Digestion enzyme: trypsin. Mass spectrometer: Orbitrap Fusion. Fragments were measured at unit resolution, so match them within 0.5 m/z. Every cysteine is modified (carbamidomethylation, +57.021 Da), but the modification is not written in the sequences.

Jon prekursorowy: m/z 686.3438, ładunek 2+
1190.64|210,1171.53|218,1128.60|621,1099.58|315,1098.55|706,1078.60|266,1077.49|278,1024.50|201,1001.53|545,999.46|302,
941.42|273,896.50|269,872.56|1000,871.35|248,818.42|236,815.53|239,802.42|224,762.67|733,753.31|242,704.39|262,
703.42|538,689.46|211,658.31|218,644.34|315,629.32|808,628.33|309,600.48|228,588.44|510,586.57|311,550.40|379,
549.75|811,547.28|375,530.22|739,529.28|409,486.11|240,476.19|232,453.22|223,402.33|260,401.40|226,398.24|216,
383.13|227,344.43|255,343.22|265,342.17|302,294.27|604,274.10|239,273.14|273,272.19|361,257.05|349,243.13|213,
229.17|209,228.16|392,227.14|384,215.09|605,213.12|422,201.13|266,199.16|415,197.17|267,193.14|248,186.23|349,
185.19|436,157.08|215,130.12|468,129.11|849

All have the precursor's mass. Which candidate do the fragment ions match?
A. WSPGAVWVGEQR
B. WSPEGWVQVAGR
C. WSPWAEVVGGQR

Candidate B, WSPEGWVQVAGR. In terms of matched b and y ions, the counts are 5 for A, 9 for B and 6 for C.

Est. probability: 99%
Fragment annotation: 157.08 is y1-H2O+; 274.10 is b2+; 402.33 is y4+; 530.22 is y5+; 549.75 is y10++; 629.32 is y6+; 815.53 is y7+; 872.56 is y8+; 1001.53 is y9+; 1098.55 is y10+; 1099.58 is y10+ isotope